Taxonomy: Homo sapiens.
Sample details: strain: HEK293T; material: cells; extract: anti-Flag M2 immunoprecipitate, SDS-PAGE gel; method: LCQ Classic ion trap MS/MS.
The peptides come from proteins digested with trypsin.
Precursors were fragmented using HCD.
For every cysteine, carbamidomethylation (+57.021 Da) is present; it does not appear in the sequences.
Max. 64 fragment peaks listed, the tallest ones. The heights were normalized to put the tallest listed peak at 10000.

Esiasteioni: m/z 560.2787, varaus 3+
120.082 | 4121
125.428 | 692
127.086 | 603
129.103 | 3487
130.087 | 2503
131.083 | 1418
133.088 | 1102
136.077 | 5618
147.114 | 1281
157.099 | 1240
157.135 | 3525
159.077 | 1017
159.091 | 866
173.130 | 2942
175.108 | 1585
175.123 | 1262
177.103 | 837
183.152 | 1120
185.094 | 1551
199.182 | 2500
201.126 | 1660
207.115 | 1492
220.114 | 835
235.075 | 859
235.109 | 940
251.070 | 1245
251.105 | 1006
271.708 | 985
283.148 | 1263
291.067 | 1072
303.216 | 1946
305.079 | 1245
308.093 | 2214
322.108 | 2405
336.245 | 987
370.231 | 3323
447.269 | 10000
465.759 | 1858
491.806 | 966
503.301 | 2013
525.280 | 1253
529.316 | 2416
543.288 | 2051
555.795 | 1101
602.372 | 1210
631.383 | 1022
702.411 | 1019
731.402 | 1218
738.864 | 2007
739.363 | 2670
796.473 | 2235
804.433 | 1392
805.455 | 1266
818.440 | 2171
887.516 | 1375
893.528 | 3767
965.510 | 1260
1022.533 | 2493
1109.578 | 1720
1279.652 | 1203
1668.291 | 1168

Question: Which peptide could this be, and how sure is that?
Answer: TTGFYSGFSEVAEKR
Match confidence: secure, 99%

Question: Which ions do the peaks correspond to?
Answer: F immonium at 120.08 | Y immonium at 136.08 | a2 at 175.11 | y1 at 175.12 | b2-H2O at 185.09 | y2 at 303.22 | y4 at 503.30 | y5 at 602.37 | y6 at 731.40 | y13++ at 738.86 | y13++ iso1 at 739.36 | y7 at 818.44 | y8 at 965.51 | y9 at 1022.53 | y10 at 1109.58

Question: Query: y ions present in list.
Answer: y1, y2, y4, y5, y6, y7, y8, y9, y10 and y13.

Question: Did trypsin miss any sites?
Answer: Total missed: 1 (after K14).

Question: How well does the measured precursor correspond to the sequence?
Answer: By calculation the m/z is 560.2739, which means an error of +8.6 ppm.

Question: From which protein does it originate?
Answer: AT-rich interactive domain-containing protein 4B (ARID4B, Q4LE39), residues 891 to 905.